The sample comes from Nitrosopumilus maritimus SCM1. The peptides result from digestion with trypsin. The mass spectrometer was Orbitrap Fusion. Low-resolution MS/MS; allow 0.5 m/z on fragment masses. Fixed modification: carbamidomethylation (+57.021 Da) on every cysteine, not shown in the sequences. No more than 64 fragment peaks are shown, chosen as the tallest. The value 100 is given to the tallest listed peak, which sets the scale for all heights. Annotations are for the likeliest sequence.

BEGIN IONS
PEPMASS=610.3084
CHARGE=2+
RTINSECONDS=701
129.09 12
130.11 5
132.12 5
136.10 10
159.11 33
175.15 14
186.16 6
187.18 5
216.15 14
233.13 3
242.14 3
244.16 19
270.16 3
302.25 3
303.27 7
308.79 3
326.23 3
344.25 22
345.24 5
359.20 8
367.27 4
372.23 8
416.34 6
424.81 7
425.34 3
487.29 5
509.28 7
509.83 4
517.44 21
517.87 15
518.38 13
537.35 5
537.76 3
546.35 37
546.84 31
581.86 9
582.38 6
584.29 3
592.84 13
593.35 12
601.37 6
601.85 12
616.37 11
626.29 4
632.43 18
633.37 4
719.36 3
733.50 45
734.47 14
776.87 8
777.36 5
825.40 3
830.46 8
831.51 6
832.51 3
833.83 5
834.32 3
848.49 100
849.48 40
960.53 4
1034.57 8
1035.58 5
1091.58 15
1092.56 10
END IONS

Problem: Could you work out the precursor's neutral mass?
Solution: (m/z − 1.00728) × 2 = 1218.602 Da.

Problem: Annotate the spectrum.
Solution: y1 +R = 175.15, y2 +K = 303.27, y3 +I = 416.34, y4 +T = 517.44, y5 +D = 632.43, y6 +T = 733.50, y6 2+ = 367.27, y7 +D = 848.49, y7 2+ = 424.81, y8 +W = 1034.57, y8 2+ = 517.87, y9 +G = 1091.58, y9 2+ = 546.35, y10 2+ +A = 581.86, b2 +GA = 129.09, b3 +G = 186.16, b4 +W = 372.23, b5 +D = 487.29, y7-H2O = 830.46, a4 = 344.25, precursor-H2O 2+ = 601.37, immonium W = 159.11, y5 iso1 = 633.37, y6 iso1 = 734.47, y7 iso1 = 849.48, y8 iso1 = 1035.58, y9 iso1 = 1092.56

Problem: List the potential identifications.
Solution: GAGWDTDTIKR (0.99)

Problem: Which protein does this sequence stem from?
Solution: Elongation factor 2 (fusA, A9A4F5), residues 521 to 531.

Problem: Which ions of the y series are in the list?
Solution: y1, y2, y3, y4, y5, y6, y7, y8, y9 and y10.

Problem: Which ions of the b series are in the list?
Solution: b2, b3, b4 and b5.